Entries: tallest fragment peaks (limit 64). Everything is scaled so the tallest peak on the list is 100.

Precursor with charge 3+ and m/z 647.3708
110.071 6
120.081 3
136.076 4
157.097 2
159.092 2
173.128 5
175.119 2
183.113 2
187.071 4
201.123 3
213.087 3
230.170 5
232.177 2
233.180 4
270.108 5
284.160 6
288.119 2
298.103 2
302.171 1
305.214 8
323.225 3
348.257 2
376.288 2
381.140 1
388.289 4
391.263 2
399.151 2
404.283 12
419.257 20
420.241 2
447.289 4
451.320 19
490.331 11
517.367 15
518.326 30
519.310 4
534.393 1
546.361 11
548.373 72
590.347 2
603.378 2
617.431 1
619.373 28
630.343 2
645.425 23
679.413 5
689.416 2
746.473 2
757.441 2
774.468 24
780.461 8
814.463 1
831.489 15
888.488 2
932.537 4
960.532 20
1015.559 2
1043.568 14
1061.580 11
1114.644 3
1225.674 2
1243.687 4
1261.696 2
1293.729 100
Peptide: (tmtpro)-VLQEGETVTMPK(tmtpro) (almost certain)
PTMs: a TMTpro tag on the N-terminus and a TMTpro tag on K12
Molecular formula: C73[13C]14H148N16[15N]4O26S
Error: -2.0 ppm
Share of listed intensity explained: 51%
Bond coverage: 11 of 11
Neutral mass: 1939.091 Da
Residues the ladder does not order: none
Identified fragments: 173.128 is int TV-CO; 183.113 is int TV-H2O; 187.071 is int EG; 201.123 is int TV; 270.108 is int GET-H2O; 284.160 is int TVT-H2O; 288.119 is int GET; 302.171 is int TVT; 305.214 is intact tag; 376.288 is a1; 404.283 is b1; 451.320 is y1; 517.367 is b2; 548.373 is y2; 617.431 is a3; 645.425 is b3; 679.413 is y3; 746.473 is a4; 757.441 is b4-NH3; 774.468 is b4; 780.461 is y4; 814.463 is b5-NH3; 831.489 is b5; 932.537 is a6; 960.532 is b6; 1043.568 is b7-H2O; 1061.580 is b7; 1243.687 is b9-H2O; 1261.696 is b9

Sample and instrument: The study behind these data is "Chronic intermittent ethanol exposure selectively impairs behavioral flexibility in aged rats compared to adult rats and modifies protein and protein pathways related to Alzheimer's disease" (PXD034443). This sample is of Rattus norvegicus origin. Recorded for this sample: material: hippocampus; time: aged (70 weeks old at start); tmt mix: ethanol gavage and water gavage rats; fraction: 2. Cleaved with trypsin. What were the spectra measured on? Q Exactive HF.